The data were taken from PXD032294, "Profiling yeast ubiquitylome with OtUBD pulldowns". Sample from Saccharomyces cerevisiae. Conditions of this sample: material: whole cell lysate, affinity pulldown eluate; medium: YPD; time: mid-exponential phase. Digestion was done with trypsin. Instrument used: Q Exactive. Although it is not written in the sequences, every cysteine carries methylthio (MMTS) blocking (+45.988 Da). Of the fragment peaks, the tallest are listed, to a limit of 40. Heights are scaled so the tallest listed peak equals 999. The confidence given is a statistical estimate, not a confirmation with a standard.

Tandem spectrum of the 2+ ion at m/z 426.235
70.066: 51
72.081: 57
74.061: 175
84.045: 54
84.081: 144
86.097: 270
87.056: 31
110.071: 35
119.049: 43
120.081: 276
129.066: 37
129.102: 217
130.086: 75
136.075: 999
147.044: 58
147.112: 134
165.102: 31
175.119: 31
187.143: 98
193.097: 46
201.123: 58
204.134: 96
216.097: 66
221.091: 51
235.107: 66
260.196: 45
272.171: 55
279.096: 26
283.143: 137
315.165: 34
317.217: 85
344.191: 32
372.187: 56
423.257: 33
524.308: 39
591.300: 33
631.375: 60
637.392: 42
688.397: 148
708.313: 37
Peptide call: YGSNLLGK
Posterior probability: 90%
Alternative assignments: YGKENIK (5%)
More than one sequence is compatible with the scan.
Formula: C38H62N10O12
Calculated monoisotopic mass: 850.4549 Da
Matched intensity: 60%
Bonds covered: 5 of 7
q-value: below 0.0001
Source protein: ADP-ribose 1''-phosphate phosphatase (POA1, P38218)
Position in protein: 57-64
Order not fixed by the main ion series: S3-L5
Annotation, taking the likeliest candidate:
- 136.075: imm(Y)
- 86.097: imm(L/I)
- 129.102: y1-H2O
- 688.397: y7
- 84.081: imm(K-NH3)
- 147.112: y1
- 204.134: y2
- 317.217: y3
- 130.086: y1-NH3
- 631.375: y6
- 372.187: GSNL internal
- 221.091: b2
- 193.097: a2
- 315.165: SNL internal
- 87.056: imm(N)